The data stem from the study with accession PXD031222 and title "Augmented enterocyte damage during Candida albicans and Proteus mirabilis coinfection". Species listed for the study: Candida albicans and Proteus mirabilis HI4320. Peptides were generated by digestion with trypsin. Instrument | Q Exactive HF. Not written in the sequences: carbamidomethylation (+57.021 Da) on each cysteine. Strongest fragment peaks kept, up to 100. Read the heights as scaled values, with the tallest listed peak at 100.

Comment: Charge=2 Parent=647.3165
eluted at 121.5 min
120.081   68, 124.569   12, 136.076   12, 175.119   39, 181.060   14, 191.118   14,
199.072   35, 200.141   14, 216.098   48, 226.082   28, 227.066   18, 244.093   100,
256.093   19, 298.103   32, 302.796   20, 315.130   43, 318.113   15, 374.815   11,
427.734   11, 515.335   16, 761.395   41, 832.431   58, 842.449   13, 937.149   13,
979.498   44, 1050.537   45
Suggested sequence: NEAFADMLNLR, 0.99
Elemental formula: C55H88N16O18S
Monoisotopic mass: 1292.6183 Da
Cleavages seen: 6 of 10
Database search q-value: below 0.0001
Protein: Ancillary SecYEG translocon subunit (PMI1843, B4EZT1)
Position in protein: 120-130
Measured neutral mass: 1292.618 Da
Residues the ladder does not order: N1-E2, D6-M7, L8-L10
Ions assigned: {"120.081": "immonium F", "175.119": "y1", "216.098": "a2", "226.082": "b2-18", "227.066": "b2-17", "244.093": "b2", "298.103": "b3-17", "315.130": "b3", "318.113": "int. ADM", "515.335": "y4", "761.395": "y6", "832.431": "y7", "979.498": "y8", "1050.537": "y9"}